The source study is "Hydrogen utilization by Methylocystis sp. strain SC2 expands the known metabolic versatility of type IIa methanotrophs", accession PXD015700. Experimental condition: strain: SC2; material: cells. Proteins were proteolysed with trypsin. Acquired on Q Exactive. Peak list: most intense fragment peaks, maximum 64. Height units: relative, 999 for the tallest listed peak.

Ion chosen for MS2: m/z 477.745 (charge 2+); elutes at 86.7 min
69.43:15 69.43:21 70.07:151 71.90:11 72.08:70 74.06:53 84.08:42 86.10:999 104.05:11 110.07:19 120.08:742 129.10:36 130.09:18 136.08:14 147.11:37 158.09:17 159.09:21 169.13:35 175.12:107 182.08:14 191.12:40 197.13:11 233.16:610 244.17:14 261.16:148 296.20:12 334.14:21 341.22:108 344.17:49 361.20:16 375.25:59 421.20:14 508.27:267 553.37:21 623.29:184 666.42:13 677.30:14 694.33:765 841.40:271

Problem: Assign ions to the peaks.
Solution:
- y1 +R, 175.12
- y2 +W, 361.20
- y3 +F, 508.27
- y4 +D, 623.29
- y5 +A, 694.33
- y6 +F, 841.40
- y6^2+, 421.20
- b2 +LF, 261.16
- y1-NH3, 158.09
- y2-NH3, 344.17
- y5-NH3, 677.30
- a2, 233.16
- internal-FAD, 334.14
- imm L/I, 86.10
- imm F, 120.08
- imm W, 159.09

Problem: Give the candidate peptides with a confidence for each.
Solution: LFADFWR
P(correct): 0.99

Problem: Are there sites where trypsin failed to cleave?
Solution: No.

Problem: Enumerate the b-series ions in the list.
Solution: b2.

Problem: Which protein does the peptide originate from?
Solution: 3-hydroxyisobutyryl-CoA hydrolase (EHO51_11175, A0A3G8M7J0, Methylocystis rosea), residues 78 to 84 (not unique: other genes encoding it, 1).